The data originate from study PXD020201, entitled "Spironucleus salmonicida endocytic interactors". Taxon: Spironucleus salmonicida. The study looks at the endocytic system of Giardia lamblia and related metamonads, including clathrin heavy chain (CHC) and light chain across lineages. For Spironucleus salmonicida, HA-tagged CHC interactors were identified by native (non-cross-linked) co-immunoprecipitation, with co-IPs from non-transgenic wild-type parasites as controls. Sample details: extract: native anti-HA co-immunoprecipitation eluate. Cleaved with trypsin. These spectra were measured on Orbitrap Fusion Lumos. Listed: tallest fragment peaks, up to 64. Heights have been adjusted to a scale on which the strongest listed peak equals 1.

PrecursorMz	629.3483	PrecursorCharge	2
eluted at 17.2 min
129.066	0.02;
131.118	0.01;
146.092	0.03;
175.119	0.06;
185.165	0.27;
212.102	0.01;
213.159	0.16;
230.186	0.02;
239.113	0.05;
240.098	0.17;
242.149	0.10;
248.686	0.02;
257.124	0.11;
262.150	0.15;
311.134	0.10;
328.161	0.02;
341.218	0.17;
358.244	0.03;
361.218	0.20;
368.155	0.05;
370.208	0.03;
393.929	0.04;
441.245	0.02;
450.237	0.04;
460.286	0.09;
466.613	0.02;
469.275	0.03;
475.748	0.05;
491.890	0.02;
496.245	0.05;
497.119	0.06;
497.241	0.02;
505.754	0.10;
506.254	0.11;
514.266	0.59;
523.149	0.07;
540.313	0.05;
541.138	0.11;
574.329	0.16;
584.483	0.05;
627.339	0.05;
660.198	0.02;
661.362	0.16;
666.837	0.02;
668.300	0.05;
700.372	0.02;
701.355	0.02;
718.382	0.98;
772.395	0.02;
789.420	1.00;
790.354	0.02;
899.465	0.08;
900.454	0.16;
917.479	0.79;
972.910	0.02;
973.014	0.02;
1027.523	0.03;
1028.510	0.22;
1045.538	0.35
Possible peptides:
- VLQQAGSNVVSR - very high, 99%
Mods: none
Elemental formula: C52H92N18O18
Backbone bonds with an ion: 10 of 11
Observed mass: 1256.682 Da
Stretches of unproven order: V1-L2
Identified fragments:
internal AG 129.066
y1 175.119
a2 185.165
b2 213.159
internal LQ 242.149
internal QQ 257.124
y2 262.150
internal QQA 328.161
b3 341.218
y3 361.218
internal LQQ 370.208
internal LQQA 441.245
y9-H2O++ 450.237
y4 460.286
b4 469.275
y10-H2O++ 514.266
b5 540.313
y5 574.329
y6 661.362
y7-H2O 700.372
y7-NH3 701.355
y7 718.382
y8-NH3 772.395
y8 789.420
y9-H2O 899.465
y9-NH3 900.454
y9 917.479
y10-H2O 1027.523
y10-NH3 1028.510
y10 1045.538